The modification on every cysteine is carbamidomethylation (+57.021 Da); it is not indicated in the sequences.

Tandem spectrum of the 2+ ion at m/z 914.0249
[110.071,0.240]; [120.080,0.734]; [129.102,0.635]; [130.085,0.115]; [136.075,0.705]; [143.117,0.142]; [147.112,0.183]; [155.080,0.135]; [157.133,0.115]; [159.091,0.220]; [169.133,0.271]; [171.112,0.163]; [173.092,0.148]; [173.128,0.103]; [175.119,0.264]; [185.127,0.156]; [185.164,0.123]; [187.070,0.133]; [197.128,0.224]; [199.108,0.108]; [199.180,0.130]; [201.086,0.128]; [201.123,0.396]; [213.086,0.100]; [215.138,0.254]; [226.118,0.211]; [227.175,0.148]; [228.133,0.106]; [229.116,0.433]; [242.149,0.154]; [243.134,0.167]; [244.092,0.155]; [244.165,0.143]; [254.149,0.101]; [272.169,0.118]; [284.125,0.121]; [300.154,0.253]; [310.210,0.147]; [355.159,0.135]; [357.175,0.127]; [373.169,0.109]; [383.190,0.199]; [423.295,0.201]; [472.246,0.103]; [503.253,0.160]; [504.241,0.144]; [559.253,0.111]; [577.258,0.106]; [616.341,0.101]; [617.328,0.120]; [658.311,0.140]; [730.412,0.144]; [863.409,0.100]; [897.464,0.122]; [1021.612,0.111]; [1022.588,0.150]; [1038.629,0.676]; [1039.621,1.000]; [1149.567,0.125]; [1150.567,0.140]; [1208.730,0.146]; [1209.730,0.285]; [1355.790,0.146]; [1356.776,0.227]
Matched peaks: {"y1 +K": 147.112, "y5": 503.253, "y6 +L": 616.341, "y10": 1038.629, "y12 +GI": 1208.730, "y13 +F": 1355.790, "b2 +VE": 229.116, "b3 +A": 300.154, "b5 +TA": 472.246, "y1-H2O": 129.102, "y1-NH3": 130.085, "y10-NH3": 1021.612, "b4-H2O": 383.190, "b7-H2O": 658.311, "a2": 201.123, "internal-IPV": 310.210, "internal-EATA": 373.169, "internal-IPVI": 423.295, "imm(F)": 120.080}
Matches:
1. VEATAFGIPVILLNNGAK - 90%
PTMs: none; Formula: C84H139N21O24; Intensity explained: 37%; Bonds covered: 8 of 17; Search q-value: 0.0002; Precursor neutral mass: 1826.035 Da; Residues the ladder does not order: V1-E2, T4-A5, G7-I8, P9-L12, N14-A17

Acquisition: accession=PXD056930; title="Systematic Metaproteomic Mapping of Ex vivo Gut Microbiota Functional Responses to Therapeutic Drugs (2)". Experimental condition: organism: human gut metagenome; material: feces (ex vivo cultured gut microbiota). The protein sample was treated with trypsin for digestion. Fragmentation by HCD; spectra measured on Orbitrap Exploris 480.